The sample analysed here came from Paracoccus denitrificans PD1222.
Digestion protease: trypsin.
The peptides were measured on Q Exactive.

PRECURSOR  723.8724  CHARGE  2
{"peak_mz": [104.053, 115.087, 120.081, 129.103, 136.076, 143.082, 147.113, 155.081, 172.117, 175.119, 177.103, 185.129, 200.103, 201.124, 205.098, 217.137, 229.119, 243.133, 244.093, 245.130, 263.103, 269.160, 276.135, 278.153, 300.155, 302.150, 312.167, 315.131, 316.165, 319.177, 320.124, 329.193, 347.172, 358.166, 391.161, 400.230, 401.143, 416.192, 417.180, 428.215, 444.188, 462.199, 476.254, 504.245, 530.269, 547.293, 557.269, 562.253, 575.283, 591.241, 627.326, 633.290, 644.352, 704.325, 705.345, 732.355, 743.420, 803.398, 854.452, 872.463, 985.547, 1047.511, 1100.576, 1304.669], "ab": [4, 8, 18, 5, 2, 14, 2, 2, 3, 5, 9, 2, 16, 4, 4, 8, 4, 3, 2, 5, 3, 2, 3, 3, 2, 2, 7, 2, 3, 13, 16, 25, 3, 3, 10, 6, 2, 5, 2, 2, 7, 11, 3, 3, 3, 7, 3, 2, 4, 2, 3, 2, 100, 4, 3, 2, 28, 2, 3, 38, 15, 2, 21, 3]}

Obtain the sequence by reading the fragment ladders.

Converting the precursor at m/z 723.8724 (2+) to neutral mass gives 1445.730 Da.

The y series is read from the C-terminus and starts from water plus a proton (19.018):
y1 175.119: +156.101 = R
y3 329.193: +154.074 = a gap that may be G + P (this step gives no order)
y4 400.230: +71.037 = A
y6 644.352: +244.122 = a gap that may be F + P, or L/I + M (this step gives no order)
y7 743.420: +99.068 = V
y8 872.463: +129.043 = E
y9 985.547: +113.084 = L/I
y10 1100.576: +115.029 = D
y12 1304.669: +204.093 = a gap that may be F + G (this step gives no order)
Subtract the last y ion from the whole peptide (MH+): 142.07 = a mass that would fit A + A

Take a proton (1.007) as the start and read the b series from the N-terminus:
b2 143.082: +142.075 = a mass that would fit A + A
b3 200.103: +57.021 = G
b4 347.172: +147.069 = F
b5 462.199: +115.027 = D
b6 575.283: +113.084 = L/I
b7 704.325: +129.042 = E
b8 803.398: +99.073 = V
b10 1047.511: +244.113 = a gap that may be F + P, or L/I + M (this step gives no order)

These steps get as far as (142.075 Da)GFDLEV(244.113 Da)A(154.074 Da)R, leaving the gaps open. Mass does not tell L from I, so L stands for either.

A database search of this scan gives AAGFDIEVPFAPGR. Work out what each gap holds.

Gap 142.075 -> AA (142.074)
Gap 244.113 -> PF (244.121)
Gap 154.074 -> PG (154.074)
Calculated mass 1445.730 Da; observed 1445.730 Da.

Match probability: 99%
What each peak is:
- 115.087: a2
- 120.081: imm. F
- 143.082: b2
- 155.081: internal PG
- 175.119: y1
- 177.103: internal GF-CO
- 200.103: b3
- 201.124: internal DI-CO
- 205.098: internal GF
- 229.119: internal DI
- 243.133: internal IE
- 245.130: internal PF
- 263.103: internal FD
- 276.135: internal AGF
- 312.167: y3-NH3
- 316.165: internal PFA
- 319.177: a4
- 320.124: internal GFD
- 329.193: y3
- 347.172: b4
- 391.161: internal AGFD
- 400.230: y4
- 444.188: b5-H2O
- 462.199: b5
- 530.269: y5-NH3
- 557.269: b6-H2O
- 575.283: b6
- 627.326: y6-NH3
- 644.352: y6
- 704.325: b7
- 743.420: y7
- 803.398: b8
- 854.452: y8-H2O
- 872.463: y8
- 985.547: y9
- 1047.511: b10
- 1100.576: y10
- 1304.669: y12